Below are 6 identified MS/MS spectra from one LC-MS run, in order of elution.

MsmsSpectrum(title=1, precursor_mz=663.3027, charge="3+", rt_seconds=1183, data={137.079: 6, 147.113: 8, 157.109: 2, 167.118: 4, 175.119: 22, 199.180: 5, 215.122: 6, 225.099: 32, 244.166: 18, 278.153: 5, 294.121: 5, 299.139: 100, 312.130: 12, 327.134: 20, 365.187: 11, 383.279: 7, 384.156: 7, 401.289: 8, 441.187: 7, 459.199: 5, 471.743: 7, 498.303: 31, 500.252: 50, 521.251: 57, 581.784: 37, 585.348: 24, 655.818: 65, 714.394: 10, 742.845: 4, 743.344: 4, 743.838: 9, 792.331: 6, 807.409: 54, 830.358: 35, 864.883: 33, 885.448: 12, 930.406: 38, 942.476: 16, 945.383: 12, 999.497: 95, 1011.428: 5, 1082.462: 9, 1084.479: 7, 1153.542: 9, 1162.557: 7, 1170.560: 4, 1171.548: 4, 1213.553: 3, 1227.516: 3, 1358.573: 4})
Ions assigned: 147.113 y1, 278.153 y2, 365.187 y3, 1213.553 y11, 742.845 y13^2, 864.883 y15^2, 930.406 y16^2, 743.838 b13^2, 743.344 y13^2 13C
Peptide: KMDEDRPQETAGQHSMK (confidence 90%)
Chemical formula: C79H130N26O30S2
Share of listed intensity explained: 12%
Protein match: Pre-mRNA cleavage complex 2 protein Pcf11 (Pcf11, G3X9Z4)
Order not shown by the fragments: D3-E4, D5-R6, P7-Q13

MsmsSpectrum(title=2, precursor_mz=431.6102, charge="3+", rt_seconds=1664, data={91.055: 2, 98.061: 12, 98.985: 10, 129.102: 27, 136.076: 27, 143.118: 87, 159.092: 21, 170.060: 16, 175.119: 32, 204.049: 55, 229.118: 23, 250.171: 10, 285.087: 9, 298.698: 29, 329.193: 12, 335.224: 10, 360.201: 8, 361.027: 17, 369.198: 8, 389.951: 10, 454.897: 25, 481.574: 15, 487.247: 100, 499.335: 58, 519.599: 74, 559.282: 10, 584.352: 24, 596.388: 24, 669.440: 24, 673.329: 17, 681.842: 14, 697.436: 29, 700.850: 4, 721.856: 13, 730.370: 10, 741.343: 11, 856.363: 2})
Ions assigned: 175.119 y1, 499.335 y4, 250.171 y4^2, 596.388 y5, 298.698 y5^2, 584.352 b6, 697.436 b7, 669.440 a7
Peptide: LIRGGSLPPVKR (confidence 90%)
Chemical formula: C58H105N19O14
Share of listed intensity explained: 26%
Protein match: Metastasis-associated protein MTA1 (Mta1, Q8K4B0)
Order not shown by the fragments: L1-S6, P9-K11

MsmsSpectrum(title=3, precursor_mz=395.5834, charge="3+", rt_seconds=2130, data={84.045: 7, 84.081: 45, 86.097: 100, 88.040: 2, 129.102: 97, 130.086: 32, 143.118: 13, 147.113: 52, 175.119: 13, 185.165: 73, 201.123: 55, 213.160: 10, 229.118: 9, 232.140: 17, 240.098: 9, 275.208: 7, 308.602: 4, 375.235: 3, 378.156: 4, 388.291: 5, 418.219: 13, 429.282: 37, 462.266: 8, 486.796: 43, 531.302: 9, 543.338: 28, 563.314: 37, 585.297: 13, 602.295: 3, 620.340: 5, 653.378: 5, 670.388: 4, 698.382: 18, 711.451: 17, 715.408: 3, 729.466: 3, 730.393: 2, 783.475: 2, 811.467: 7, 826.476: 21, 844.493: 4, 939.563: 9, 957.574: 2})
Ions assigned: 147.113 y1, 275.208 y2, 388.291 y3, 429.282 y7^2, 486.796 y8^2, 543.338 y9^2, 213.160 b2, 129.102 y1-18, 130.086 y1-17, 185.165 a2, 201.123 internal-ID-28, 229.118 internal-ID, 84.045 Imm-E-18, 84.081 Imm-K-17, 86.097 Imm-L/I, 88.040 Imm-D
Peptide: VIDLRAELKK (confidence 99%)
Chemical formula: C53H97N15O15
Share of listed intensity explained: 71%
Order not shown by the fragments: L4-E7

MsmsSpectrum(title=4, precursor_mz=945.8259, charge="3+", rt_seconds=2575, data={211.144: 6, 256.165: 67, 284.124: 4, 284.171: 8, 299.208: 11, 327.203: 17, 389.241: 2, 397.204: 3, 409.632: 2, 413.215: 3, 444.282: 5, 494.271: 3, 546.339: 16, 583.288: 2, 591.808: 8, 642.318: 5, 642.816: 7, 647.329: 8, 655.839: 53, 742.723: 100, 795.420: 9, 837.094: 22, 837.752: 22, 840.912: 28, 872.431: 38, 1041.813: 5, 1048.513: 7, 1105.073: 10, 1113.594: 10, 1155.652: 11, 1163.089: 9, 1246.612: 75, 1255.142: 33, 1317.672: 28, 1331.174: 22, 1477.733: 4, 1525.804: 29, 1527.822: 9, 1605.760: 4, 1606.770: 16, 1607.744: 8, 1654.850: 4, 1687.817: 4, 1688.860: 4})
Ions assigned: 494.271 y4, 872.431 y8, 591.808 y11^2, 655.839 y12^2, 840.912 y16^2, 1113.594 y20^2, 1255.142 y23^2, 256.165 b3, 327.203 b4, 1155.652 b11, 1525.804 b15, 1331.174 b26^2, 583.288 y11-17^2, 647.329 y12-17^2, 1048.513 y19-17^2, 1105.073 y20-17^2, 1246.612 y23-17^2, 1317.672 y25-17^2, 1163.089 b23-17^2, 299.208 a4, 284.124 internal-PAD, 546.339 internal-LYLR
Peptide: IAAAPADLYLRPGSEQPGRPGSHGYVR (confidence 90%)
Chemical formula: C125H195N39O37
Share of listed intensity explained: 66%
Protein match: Nuclear receptor corepressor 1 (Ncor1, Q60974)
Order not shown by the fragments: I1-A3, P5-D7, L8-R11, P12-E15, P17-R19, P20-H23, G24-V26

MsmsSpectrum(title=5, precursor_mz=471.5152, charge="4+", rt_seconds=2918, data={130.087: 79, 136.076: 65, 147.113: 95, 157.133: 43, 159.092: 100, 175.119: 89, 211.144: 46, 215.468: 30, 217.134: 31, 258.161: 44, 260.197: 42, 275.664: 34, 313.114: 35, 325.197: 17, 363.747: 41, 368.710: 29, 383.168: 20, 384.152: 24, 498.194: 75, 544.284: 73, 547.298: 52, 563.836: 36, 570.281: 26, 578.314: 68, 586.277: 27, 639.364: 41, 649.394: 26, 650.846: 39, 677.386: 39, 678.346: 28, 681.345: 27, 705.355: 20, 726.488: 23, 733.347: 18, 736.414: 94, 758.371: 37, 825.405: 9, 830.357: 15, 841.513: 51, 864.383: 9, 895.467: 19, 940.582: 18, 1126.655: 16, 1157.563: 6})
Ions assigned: 147.113 y1, 260.197 y2, 726.488 y7, 363.747 y7^2, 841.513 y8, 940.582 y9, 1126.655 y10, 563.836 y10^2, 1157.563 b10, 130.087 y1-17, 313.114 b3-17, 383.168 b4-18, 384.152 b4-17, 498.194 b5-18, 570.281 b10-18^2, 159.092 Imm-W
Peptide: QSNADIKWVDGAKPLLK (confidence 90%)
Chemical formula: C85H139N23O25
Share of listed intensity explained: 39%
Protein match: Dedicator of cytokinesis protein 11 (Dock11, A2AF47)
Order not shown by the fragments: Q1-K7, G11-L15

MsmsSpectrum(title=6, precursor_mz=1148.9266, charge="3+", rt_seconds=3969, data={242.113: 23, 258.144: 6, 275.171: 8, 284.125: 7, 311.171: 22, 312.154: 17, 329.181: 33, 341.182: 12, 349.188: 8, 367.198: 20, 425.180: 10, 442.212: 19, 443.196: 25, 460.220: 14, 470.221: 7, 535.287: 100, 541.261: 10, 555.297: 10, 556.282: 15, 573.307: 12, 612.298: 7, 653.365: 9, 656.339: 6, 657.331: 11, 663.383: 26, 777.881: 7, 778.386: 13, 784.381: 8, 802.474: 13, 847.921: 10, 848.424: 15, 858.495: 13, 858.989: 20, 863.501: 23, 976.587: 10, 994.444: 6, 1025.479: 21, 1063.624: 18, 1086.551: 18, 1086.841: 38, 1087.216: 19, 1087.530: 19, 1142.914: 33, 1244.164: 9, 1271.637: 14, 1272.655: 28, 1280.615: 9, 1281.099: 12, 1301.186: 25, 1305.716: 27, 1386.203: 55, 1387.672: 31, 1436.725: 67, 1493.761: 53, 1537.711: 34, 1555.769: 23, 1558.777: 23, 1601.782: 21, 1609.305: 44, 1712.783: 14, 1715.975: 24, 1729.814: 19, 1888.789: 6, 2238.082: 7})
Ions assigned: 275.171 y2, 535.287 y4, 663.383 y5, 863.501 y7, 976.587 y8, 1063.624 y9, 1305.716 y11, 653.365 y11^2, 1715.975 y15, 858.495 y15^2, 1386.203 y25^2, 1436.725 y26^2, 1558.777 y28^2, 1609.305 y29^2, 329.181 b3, 460.220 b4, 573.307 b5, 1729.814 b16, 258.144 y2-17, 311.171 b3-18, 312.154 b3-17, 442.212 b4-18, 443.196 b4-17, 555.297 b5-18, 556.282 b5-17, 656.339 b6-18, 657.331 b6-17, 1712.783 b16-17, 1142.914 prec-18^3
Peptide: QVTMLTGNGGGWNREQPSLLNQSLSLKPYQK (confidence 90%)
Chemical formula: C150H242N44O47S
Share of listed intensity explained: 55%
Protein match: SWI/SNF-related matrix-associated actin-dependent regulator of chromatin subfamily A containing DEAD/H box 1 (Smarcad1, Q04692)
Order not shown by the fragments: Q1-V2, G7-Q16, P17-L20, N21-Q22, S25-L26, P28-Y29, Q30-K31

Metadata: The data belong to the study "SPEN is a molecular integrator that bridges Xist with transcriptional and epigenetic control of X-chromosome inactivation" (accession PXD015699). Sample organism: Mus musculus. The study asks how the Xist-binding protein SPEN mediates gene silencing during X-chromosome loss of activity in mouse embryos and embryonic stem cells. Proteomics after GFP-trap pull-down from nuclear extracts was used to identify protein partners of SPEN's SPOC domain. The sample: material: nuclear extract; extract: GFP-trap immunoprecipitate. Protein cleavage by trypsin. The fragmentation method was HCD, and the measurements were made on Q Exactive HF-X.